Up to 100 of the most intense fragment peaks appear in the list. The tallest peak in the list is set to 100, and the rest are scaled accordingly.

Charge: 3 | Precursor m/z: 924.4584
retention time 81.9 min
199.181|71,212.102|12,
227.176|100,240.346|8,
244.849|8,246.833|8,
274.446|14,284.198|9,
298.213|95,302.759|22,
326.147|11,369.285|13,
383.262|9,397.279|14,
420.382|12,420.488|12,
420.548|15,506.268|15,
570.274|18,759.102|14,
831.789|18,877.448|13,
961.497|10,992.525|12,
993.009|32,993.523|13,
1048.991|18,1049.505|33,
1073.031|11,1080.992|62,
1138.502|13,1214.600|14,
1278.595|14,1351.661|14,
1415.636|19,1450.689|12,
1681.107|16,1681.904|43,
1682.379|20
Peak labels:
  212.102 y3²⁺ +M(ox)TR
  570.274 y4 +F
  1278.595 y10
  1415.636 y11 +H
  1080.992 y18²⁺
  1138.502 y19²⁺ +D
  227.176 b2 +IL
  298.213 b3 +A
  397.279 b4 +V
  506.268 y4-CH4SO
  1048.991 y18-CH4SO²⁺
  199.181 a2
  369.285 a4
  284.198 int. LAV
  326.147 int. PNN
  383.262 int. LAVV
Peptide candidates:
* ILAVVDPNNTGYVHFDAFLDFM(ox)TR 90%
Chemical formula: C127H187N31O37S
Calculated mass: 2770.3425 Da
Mass error: +3.9 ppm
Share of listed intensity explained: 57%
Bonds covered: 9 of 23
Taxon: Drosophila melanogaster
Neutral mass: 2770.353 Da
Order not fixed by the main ion series: P7-V13, F15-D20, M22-R24

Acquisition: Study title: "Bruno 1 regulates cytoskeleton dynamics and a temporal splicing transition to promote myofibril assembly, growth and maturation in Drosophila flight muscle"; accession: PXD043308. The sample was obtained from Drosophila melanogaster. Sample conditions: material: flight muscle. The digestion used trypsin. Run on Q Exactive HF, fragmented with HCD.